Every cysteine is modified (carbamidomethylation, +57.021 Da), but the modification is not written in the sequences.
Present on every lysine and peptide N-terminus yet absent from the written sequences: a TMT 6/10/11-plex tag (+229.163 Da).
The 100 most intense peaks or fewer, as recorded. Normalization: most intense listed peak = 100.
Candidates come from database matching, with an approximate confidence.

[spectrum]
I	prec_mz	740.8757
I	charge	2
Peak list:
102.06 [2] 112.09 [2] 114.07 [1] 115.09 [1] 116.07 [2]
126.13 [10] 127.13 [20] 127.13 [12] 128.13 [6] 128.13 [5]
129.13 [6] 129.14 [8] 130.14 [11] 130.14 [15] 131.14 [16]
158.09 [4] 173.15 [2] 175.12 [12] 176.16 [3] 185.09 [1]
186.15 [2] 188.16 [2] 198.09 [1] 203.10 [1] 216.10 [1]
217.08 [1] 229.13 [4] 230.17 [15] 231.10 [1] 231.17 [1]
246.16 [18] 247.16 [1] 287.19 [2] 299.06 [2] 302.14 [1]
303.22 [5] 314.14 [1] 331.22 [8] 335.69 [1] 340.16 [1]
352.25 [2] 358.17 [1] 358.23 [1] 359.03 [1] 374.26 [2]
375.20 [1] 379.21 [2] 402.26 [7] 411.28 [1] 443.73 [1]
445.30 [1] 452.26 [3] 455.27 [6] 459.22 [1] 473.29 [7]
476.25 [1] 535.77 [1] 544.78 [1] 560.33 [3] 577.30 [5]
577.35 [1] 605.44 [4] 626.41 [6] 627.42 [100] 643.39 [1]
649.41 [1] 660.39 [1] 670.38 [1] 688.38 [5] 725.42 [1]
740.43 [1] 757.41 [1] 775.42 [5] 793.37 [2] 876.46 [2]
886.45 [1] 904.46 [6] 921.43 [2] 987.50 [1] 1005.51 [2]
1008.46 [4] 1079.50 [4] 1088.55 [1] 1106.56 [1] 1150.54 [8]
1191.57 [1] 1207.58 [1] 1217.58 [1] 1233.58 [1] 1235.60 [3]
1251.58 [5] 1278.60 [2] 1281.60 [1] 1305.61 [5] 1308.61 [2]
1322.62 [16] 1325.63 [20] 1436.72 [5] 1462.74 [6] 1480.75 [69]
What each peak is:
- 102.06: immonium E
- 112.09: immonium R-NH3
- 126.13: reporter
- 127.13: reporter
- 127.13: reporter
- 128.13: reporter
- 128.13: reporter
- 129.13: reporter
- 129.14: reporter
- 130.14: reporter
- 130.14: reporter
- 131.14: reporter
- 158.09: y1-NH3+
- 175.12: y1+
- 229.13: y2-NH3+
- 230.17: tag ion
- 231.17: tag ion M+1
- 246.16: y2+
- 247.16: y2+ M+1
- 302.14: int(TEA)
- 303.22: a1+
- 331.22: b1+
- 358.17: y3-NH3+
- 374.26: a2+
- 375.20: y3+
- 402.26: b2+
- 445.30: a3+
- 459.22: y4-NH3+
- 473.29: b3+
- 476.25: y4+
- 560.33: b4+
- 577.30: y5+
- 660.39: a5+
- 670.38: b5-H2O+
- 688.38: b5+
- 757.41: b6-H2O+
- 775.42: b6+
- 793.37: y7+
- 876.46: a7+
- 886.45: b7-H2O+
- 904.46: b7+
- 921.43: y8+
- 987.50: b8-H2O+
- 1005.51: b8+
- 1008.46: y9+
- 1079.50: y10+
- 1088.55: b9-H2O+
- 1106.56: b9+
- 1150.54: y11+
- 1217.58: b10-H2O+
- 1235.60: b10+
- 1480.75: precursor+
First choice: TAASQSETTEAR (confidence 99%)
Molecular formula: C56[13C]4H102N17[15N]O25
Matched intensity: 59%
Bond coverage: 11 of 11
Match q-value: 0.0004
Protein: RNA polymerase-binding transcription factor DksA (dksA1, Q0KF75)
Residues: 54-65
Species: Cupriavidus necator
Neutral mass: 1479.737 Da

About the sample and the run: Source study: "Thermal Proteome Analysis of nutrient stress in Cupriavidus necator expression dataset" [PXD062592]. Sample source (organism): Cupriavidus necator H16. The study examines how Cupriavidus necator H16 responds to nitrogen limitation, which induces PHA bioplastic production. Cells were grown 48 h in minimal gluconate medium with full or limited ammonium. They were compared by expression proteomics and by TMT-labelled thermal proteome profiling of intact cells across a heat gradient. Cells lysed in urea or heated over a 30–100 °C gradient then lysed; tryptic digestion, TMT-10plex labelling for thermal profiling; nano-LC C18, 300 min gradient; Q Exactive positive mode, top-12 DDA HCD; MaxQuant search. The sample: strain: H16; material: cells. Digestion protease: trypsin. Source instrument: Q Exactive. Fragment m/z values are singly charged equivalents where a charge could be assigned, and as recorded otherwise.